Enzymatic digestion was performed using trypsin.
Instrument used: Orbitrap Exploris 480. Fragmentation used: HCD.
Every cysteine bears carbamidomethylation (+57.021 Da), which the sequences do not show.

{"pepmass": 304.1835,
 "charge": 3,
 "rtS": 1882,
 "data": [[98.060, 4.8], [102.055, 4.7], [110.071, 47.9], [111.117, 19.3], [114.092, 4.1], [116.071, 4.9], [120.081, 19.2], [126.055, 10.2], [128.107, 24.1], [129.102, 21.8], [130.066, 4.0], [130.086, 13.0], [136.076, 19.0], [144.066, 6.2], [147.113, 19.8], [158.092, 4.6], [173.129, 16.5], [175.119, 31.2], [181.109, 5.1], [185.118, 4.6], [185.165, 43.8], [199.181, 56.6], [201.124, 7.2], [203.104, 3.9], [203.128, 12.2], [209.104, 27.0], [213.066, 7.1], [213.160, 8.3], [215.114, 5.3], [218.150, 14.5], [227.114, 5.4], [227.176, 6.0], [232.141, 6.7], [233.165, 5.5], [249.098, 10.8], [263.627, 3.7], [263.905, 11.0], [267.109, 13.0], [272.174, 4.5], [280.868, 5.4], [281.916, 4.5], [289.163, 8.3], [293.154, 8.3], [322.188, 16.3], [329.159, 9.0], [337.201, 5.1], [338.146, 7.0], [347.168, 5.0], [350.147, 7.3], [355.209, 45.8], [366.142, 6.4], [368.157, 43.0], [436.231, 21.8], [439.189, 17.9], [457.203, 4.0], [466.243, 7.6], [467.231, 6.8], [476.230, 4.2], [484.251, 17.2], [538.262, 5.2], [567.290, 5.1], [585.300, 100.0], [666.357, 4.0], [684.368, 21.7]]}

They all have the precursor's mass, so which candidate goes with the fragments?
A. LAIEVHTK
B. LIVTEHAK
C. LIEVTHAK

Best fit: B
The matched b and y ions number 1 for A, 8 for B and 5 for C.

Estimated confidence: high
Fragment assignments: 585.300 (y(5)); 199.181 (a(2)); 110.071 (H immonium); 355.209 (y(3)); 185.165 (internal-IV-28); 368.157 (internal-TEH); 209.104 (internal-HA); 129.102 (y(1)-18); 684.368 (y(6)); 147.113 (y(1)); 484.251 (y(4)); 218.150 (y(2)); 130.086 (y(1)-17); 267.109 (internal-EH); 249.098 (internal-EH-18); 293.154 (y(5)^2+); 213.160 (internal-IV); 466.243 (y(4)-18); 350.147 (internal-TEH-18); 201.124 (y(2)-17); 338.146 (internal-EHA); 227.176 (b(2)); 337.201 (y(3)-18); 567.290 (y(5)-18); 181.109 (internal-HA-28); 102.055 (E immonium); 666.357 (y(6)-18)